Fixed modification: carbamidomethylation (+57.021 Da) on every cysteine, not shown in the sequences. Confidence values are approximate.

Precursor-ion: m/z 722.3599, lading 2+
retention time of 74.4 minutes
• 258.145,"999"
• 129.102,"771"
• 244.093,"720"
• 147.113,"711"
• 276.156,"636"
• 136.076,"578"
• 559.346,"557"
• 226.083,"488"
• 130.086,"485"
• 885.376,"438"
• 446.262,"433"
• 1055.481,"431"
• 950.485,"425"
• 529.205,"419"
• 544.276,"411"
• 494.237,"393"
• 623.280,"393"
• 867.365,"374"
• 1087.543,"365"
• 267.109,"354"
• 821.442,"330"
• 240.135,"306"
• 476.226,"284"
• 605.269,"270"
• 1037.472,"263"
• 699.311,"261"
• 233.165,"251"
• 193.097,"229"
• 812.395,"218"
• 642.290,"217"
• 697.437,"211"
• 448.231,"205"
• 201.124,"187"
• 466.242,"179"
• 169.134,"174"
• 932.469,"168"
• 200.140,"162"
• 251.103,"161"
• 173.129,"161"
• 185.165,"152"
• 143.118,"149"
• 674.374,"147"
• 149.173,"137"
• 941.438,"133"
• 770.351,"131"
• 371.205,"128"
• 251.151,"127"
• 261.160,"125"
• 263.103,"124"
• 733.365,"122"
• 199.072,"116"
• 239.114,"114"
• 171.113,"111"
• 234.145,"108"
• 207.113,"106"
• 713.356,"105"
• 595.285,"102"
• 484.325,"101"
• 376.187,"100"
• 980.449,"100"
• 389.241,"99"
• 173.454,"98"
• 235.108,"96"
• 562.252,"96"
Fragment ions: y1 (147.113); y2 (276.156); y3 (389.241); y4 (446.262); y5 (559.346); y6 (674.374); y7 (821.442); y8 (950.485); y9 (1087.543); y9++ (544.276); b2 (244.093); b4 (494.237); b5 (623.280); b6 (770.351); b7 (885.376); b9 (1055.481); y1-H2O (129.102); y1-NH3 (130.086); y2-H2O (258.145); y8-H2O (932.469); b2-H2O (226.083); b4-H2O (476.226); b5-H2O (605.269); b7-H2O (867.365); b8-H2O (980.449); b9-H2O (1037.472); a4 (466.242); a5 (595.285); p-H2O++ (713.356); int IG-CO (143.118); int IG (171.113); int FD-CO (235.108); int HE-CO (239.114); int IH (251.151); int FD (263.103); int HE (267.109); int FDI (376.187); int HEFD (529.205)
Top hit: ENIHEFDIGIEK
ID confidence: firm, 99%
Mass error: +0.8 ppm
Backbone bonds with an ion: 10 of 11
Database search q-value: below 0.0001
Protein's organism: Fusobacterium nucleatum
Measured neutral mass: 1442.705 Da

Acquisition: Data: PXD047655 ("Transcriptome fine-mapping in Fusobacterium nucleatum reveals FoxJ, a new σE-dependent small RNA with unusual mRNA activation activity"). Taxon: Fusobacterium nucleatum subsp. nucleatum ATCC 23726. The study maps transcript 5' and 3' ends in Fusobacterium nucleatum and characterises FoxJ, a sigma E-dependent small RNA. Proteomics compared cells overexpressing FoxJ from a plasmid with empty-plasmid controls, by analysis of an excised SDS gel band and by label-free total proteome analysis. Recorded for this sample: strain: ATCC 23726; material: cells; genome: NZ_CP028109.1. Proteins were cut into peptides with trypsin. Mass spectrometer Orbitrap Fusion, fragmentation HCD.